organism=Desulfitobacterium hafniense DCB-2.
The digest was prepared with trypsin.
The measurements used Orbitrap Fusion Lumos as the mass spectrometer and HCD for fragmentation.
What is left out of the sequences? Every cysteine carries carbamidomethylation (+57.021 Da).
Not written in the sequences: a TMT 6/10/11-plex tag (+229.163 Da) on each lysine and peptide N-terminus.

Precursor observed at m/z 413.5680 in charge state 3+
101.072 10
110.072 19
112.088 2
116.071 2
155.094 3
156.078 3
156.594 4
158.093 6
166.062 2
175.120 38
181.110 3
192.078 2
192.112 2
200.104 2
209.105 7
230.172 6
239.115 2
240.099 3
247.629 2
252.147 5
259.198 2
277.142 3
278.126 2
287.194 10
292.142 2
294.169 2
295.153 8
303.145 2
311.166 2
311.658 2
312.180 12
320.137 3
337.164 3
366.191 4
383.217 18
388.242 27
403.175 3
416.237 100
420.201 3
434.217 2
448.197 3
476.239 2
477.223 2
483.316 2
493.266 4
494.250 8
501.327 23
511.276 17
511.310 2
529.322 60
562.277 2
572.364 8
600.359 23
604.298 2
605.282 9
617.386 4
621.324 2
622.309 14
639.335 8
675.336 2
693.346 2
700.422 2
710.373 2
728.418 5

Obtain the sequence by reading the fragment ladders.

The precursor ion (m/z 413.5680, charge 3+) has a neutral mass of 1237.682 Da.

We read the y series from the C-terminus, starting from water plus a proton (19.018):
y1 175.120: +156.102 = R
y2 312.180: +137.060 = H
y3 383.217: +71.037 = A
y4 511.276: +128.059 = Q
y5 639.335: +128.059 = Q
y6 710.373: +71.038 = A
Gap from the last y ion to MH+: 528.32 = a gap (could be L/I + W, after taking off the terminal +229.16, in either order)

The b series is read from the N-terminus and starts from a proton (1.007):
b1 287.194: +286.187 = G with the terminal +229.16
b2 416.237: +129.043 = E
b3 529.322: +113.085 = L/I
b4 600.359: +71.037 = A
b5 728.418: +128.059 = Q

Peptide: GELAQQAHR | calculated mass: 1237.673 Da. The masses do not tell L from I, so that choice is not read from the ladders.

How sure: secure, 99%
Assigned peaks: 416.237 b2; 529.322 b3; 175.120 y1; 388.242 a2; 501.327 a3; 600.359 b4; 110.072 H immonium; 383.217 y3; 511.276 y4; 622.309 y5-NH3; 312.180 y2; 101.072 Q immonium; 287.194 b1; 639.335 y5; 295.153 y2-NH3; 494.250 y4-NH3; 572.364 a4; 209.105 AH internal; 158.093 y1-NH3; 230.172 intact tag; 728.418 b5; 493.266 y4-H2O; 156.594 y2 2+; 366.191 y3-NH3; 181.110 AH-CO internal; 337.164 QAH internal; 247.629 y4-NH3 2+; 511.310 b3-H2O; 311.658 y5-NH3 2+; 200.104 AQ internal; 710.373 y6; 700.422 a5; 693.346 y6-NH3; 259.198 a1; 192.112 y3 2+; 294.169 y2-H2O; 112.088 R-NH3 immonium